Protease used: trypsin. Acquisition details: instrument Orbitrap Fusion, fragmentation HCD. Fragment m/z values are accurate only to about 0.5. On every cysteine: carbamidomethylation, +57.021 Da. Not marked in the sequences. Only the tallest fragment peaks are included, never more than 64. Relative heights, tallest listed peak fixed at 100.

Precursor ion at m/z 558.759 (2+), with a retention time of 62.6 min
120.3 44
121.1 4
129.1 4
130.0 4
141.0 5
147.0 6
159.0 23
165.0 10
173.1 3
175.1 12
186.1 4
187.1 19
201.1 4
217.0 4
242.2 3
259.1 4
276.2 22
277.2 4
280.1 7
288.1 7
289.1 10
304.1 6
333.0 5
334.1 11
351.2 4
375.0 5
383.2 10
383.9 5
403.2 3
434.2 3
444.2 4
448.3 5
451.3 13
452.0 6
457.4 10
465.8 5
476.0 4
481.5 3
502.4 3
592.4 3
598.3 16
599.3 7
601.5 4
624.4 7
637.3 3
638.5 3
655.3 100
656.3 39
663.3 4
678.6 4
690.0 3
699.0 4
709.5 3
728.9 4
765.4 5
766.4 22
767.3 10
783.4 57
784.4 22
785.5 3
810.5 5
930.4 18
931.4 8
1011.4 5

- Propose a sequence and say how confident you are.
  DAFQGFFER
How sure: 0.99

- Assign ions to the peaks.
  655.3 = y5, 783.4 = y6, 120.3 = F immonium, 656.3 = y5+i, 159.0 = a2, 766.4 = y6-NH3, 784.4 = y6+i, 187.1 = b2, 930.4 = y7, 598.3 = y4, 451.3 = y3, 175.1 = y1, 334.1 = b3, 383.2 = y6-H2O(2+), 767.3 = y6-NH3+i, 931.4 = y7+i, 599.3 = y4+i, 304.1 = y2, 765.4 = y6-H2O, 465.8 = y7(2+), 444.2 = b4-H2O, 637.3 = y5-H2O

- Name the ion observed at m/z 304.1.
  Ion: y2. m/z: 304.1. Corresponds to the last 2 residues (ER), charge 1+.

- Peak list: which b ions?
  b2 and b3.

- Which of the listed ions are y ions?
  y1, y2, y3, y4, y5, y6 and y7.

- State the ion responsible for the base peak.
  Peak at m/z 655.3, assigned y5: the last 5 residues (GFFER), charge 1+.